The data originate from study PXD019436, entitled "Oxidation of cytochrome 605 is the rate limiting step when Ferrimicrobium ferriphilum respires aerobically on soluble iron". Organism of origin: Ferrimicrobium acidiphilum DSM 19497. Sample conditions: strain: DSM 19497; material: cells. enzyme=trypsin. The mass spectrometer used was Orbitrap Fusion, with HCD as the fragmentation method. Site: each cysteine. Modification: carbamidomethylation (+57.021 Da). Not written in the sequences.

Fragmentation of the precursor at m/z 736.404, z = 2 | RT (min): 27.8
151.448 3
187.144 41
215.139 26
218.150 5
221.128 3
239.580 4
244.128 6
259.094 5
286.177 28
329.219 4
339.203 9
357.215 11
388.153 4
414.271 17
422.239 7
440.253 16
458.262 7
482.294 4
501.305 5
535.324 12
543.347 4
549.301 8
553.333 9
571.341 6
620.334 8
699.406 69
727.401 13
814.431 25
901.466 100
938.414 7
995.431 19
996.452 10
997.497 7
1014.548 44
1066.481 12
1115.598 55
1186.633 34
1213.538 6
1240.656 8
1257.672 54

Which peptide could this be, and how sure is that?
* TIAATLSDPTSPVAK - 99%

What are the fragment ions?
y9 = 901.466, y7 = 699.406, y11 = 1115.598, y13 = 1257.672, y10 = 1014.548, a2 = 187.144, y12 = 1186.633, b3 = 286.177, b2 = 215.139, y8 = 814.431, y4 = 414.271, b5-H2O = 440.253, parent-H2O++ = 727.401, b4 = 357.215, b6-H2O = 553.333, b4-H2O = 339.203, y13-H2O++ = 620.334, y11-H2O++ = 549.301, b5 = 458.262, b6 = 571.341, int(AAT) = 244.128, y5 = 501.305, y2 = 218.150, a4 = 329.219, a6 = 543.347